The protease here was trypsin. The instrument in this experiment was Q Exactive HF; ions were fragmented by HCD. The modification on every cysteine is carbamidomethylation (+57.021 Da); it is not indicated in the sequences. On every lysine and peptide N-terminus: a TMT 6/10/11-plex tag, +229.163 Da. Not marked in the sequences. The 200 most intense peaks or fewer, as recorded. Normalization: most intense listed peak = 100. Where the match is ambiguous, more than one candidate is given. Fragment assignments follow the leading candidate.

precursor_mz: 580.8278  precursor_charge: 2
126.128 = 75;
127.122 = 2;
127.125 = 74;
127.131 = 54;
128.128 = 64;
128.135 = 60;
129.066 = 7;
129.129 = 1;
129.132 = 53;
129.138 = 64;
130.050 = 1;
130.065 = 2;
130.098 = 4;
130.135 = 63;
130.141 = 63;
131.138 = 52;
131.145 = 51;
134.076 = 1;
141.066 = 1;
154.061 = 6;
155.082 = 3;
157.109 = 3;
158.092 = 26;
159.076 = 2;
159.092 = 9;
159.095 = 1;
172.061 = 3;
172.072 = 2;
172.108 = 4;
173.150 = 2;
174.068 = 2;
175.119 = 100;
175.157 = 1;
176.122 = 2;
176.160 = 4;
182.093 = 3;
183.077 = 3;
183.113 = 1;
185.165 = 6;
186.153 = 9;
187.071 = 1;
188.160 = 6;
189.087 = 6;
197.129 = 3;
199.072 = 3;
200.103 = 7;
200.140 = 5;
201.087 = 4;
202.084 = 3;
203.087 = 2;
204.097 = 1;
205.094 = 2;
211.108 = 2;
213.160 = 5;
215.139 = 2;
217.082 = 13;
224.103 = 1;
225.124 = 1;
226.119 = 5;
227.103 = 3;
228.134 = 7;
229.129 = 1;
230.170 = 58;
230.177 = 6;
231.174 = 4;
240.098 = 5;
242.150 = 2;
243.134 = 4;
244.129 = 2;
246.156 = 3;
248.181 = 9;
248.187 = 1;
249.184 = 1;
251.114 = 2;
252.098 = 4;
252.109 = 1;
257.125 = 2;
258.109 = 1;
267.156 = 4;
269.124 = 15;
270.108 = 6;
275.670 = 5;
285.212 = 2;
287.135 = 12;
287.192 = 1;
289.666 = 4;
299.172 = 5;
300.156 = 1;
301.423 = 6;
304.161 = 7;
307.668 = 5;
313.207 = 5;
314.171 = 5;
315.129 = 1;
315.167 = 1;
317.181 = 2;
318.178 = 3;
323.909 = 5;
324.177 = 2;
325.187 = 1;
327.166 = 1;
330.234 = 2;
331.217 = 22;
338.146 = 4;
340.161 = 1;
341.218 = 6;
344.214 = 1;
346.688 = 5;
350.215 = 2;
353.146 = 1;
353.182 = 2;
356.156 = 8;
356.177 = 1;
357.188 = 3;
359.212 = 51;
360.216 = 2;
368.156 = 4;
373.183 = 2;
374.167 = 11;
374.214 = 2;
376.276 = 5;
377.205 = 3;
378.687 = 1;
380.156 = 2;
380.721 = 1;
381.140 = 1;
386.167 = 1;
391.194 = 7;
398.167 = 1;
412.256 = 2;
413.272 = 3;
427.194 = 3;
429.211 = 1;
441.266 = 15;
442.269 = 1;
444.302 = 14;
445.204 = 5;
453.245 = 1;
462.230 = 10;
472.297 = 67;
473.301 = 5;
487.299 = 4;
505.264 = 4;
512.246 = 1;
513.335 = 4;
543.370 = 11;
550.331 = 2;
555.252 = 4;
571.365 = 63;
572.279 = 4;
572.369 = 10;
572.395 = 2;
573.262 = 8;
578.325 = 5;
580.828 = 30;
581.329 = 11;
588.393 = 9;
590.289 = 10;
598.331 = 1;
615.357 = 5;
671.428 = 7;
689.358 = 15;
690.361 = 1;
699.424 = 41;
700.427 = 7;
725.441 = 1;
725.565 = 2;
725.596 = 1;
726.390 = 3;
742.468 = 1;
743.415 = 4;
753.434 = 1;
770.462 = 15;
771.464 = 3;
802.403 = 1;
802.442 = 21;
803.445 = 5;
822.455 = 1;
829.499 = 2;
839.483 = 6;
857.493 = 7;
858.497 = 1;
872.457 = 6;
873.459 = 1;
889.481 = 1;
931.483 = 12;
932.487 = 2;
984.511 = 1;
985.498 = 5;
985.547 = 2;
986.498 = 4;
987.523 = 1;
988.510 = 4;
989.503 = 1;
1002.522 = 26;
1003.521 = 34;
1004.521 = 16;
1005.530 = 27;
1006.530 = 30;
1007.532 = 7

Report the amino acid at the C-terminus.
R, that is, arginine.

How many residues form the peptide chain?
Residue count: 8.

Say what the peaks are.
y_1 +R	175.119
y_2 +E	304.161
y_3 +S	391.194
y_4 +A	462.230
y_5 +Q	590.289
y_6 +V	689.358
y_7 +L	802.442
b_1 +E	359.212
b_2 +L	472.297
b_3 +V	571.365
b_4 +Q	699.424
b_5 +A	770.462
b_6 +S	857.493
y_1-H2O	157.109
y_1-NH3	158.092
y_2-NH3	287.135
y_3-H2O	373.183
y_3-NH3	374.167
y_4-NH3	445.204
y_5-H2O	572.279
y_5-NH3	573.262
b_5-NH3	753.434
b_6-H2O	839.483
a_1	331.217
a_2	444.302
a_3	543.370
a_4	671.428
a_5	742.468
a_6	829.499
p^2+	580.828
int. AS-H2O	141.066
int. AS	159.076
int. QA-CO	172.108
int. LV-CO	185.165
int. SE-CO	189.087
int. SE-H2O	199.072
int. QA	200.103
int. VQ-CO	200.140
int. LV	213.160
int. SE	217.082
int. VQ	228.134
int. VQA	299.172
int. LVQ	341.218
int. LVQA	412.256
intact tag	230.170
reporter ion	126.128
reporter ion	127.122
reporter ion	127.125
reporter ion	127.131
reporter ion	128.128
reporter ion	128.135
reporter ion	129.129
reporter ion	129.132
reporter ion	129.138
reporter ion	130.135
reporter ion	130.141
reporter ion	131.138
reporter ion	131.145
y_1-NH3 isotope	159.095
y_1 isotope	176.122
intact tag isotope	231.174
b_1 isotope	360.216
b_2 isotope	473.301
b_3 isotope	572.369
p^2+ isotope	581.329
y_6 isotope	690.361
b_4 isotope	700.427
b_5 isotope	771.464
y_7 isotope	803.445
b_6 isotope	858.497

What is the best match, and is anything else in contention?
ELVQASER (secure)

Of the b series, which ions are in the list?
b1, b2, b3, b4, b5 and b6.

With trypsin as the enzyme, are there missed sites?
Count: 0.

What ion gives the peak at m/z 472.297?
The peak at m/z 472.297 is b_2: the first 2 residues (EL), charge 1+.

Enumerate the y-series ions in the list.
y1, y2, y3, y4, y5, y6 and y7.